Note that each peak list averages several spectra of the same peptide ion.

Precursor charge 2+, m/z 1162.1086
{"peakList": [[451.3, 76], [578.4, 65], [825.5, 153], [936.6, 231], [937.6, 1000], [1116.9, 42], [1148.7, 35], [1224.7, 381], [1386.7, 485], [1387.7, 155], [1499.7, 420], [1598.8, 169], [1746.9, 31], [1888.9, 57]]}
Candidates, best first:
#1 [+304.2054]-IC[+57.0215]FVLYPGDESTEGK[+304.2054], fairly high
PTMs: an iTRAQ 8-plex tag on the N-terminus, carbamidomethylation on C2 and an iTRAQ 8-plex tag on K15; Chemical formula: C90[13C]14H163N23[15N]2O32S; Calculated monoisotopic mass: 2322.2027 Da; Share of listed intensity explained: 85%; Backbone bonds with an ion: 6 of 14; Source protein: Alpha-glucan phosphorylase 1 (PHS1, Q9LIB2); Order taken from the database: I1-C2, Y6-E10, S11-G14
Peak identities: 937.6 is b5, 1386.7 is y10, 1499.7 is y11, 936.6 is y6-H2O, 1598.8 is y12, 1387.7 is y10 isotope, 825.5 is y5, 451.3 is y1, 578.4 is b2, 1888.9 is y14-NH3

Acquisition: Sample from Arabidopsis thaliana. Fragmentation method: CID. MS2 resolution: low (0.5 m/z tolerance).